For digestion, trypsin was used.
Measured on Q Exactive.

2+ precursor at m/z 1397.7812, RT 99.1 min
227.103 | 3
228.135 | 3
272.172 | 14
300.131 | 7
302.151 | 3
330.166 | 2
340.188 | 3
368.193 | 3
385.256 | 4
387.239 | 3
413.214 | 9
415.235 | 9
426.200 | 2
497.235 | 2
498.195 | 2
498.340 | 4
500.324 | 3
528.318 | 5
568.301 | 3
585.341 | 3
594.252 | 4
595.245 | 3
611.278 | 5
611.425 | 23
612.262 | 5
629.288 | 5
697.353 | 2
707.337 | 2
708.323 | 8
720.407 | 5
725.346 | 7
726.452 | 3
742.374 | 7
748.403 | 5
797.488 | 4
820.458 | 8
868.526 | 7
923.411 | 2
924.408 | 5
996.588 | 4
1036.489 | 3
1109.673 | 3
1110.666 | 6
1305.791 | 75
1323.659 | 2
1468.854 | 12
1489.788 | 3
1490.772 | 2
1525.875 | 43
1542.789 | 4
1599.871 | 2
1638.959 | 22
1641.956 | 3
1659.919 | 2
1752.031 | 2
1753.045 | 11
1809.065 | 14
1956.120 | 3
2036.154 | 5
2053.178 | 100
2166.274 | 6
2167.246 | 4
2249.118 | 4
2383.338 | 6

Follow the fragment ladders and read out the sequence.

The precursor at m/z 1397.7812 with charge 2+ has a neutral mass of 2793.548 Da.

y fragments, read from the C-terminus, starting with one water and one proton (19.018):
y2 272.172: +253.154 = a gap consistent with P + R
y3 385.256: +113.084 = L/I
y4 498.340: +113.084 = L/I
y5 611.425: +113.085 = L/I
y6 726.452: +115.027 = D
y7 797.488: +71.036 = A
y8 868.526: +71.038 = A
y9 996.588: +128.062 = Q
y10 1109.673: +113.085 = L/I
y12 1305.791: +196.118 = a gap consistent with P + V
y13 1468.854: +163.063 = Y
y14 1525.875: +57.021 = G
y15 1638.959: +113.084 = L/I
y16 1752.031: +113.072 = L/I
y17 1809.065: +57.034 = G
y18 1956.120: +147.055 = F
y19 2053.178: +97.058 = P
y20 2166.274: +113.096 = L/I
From the last y ion to the intact peptide (MH+): 628.28 = an unresolved gap

b ladder, read from the N-terminal end, beginning with a proton (1.007):
b ion 300.131: +299.124 = an unresolved gap
b ion 413.214: +113.083 = L/I
b ion 629.288: +216.074 = a gap consistent with D + T, or E + S
b ion 742.374: +113.086 = L/I

Together the steps give [299.124]L[216.074]LPFGLLGY[196.118]LQAADLLL[253.154], with each open stretch written as its mass. Mass does not tell L from I, so L stands for either.

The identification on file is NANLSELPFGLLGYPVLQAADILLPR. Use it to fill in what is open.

Gap 299.124 -> NAN (299.123)
Gap 216.074 -> SE (216.075)
Gap 196.118 -> PV (196.121)
Gap 253.154 -> PR (253.154)
The whole peptide comes to 2793.543 Da, against 2793.548 measured.

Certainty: 99%
Fragment annotation:
228.135	int NL
272.172	y2
300.131	b3
302.151	int PFG
330.166	int LSE
340.188	int ELP
385.256	y3
413.214	b4
415.235	int LPFG
498.340	y4
528.318	int PFGLL
585.341	int PFGLLG
611.278	b6-H2O
611.425	y5
612.262	b6-NH3
629.288	b6
725.346	b7-NH3
726.452	y6
742.374	b7
797.488	y7
868.526	y8
996.588	y9
1109.673	y10
1305.791	y12
1468.854	y13
1525.875	y14
1638.959	y15
1752.031	y16
1809.065	y17
1956.120	y18
2036.154	y19-NH3
2053.178	y19
2166.274	y20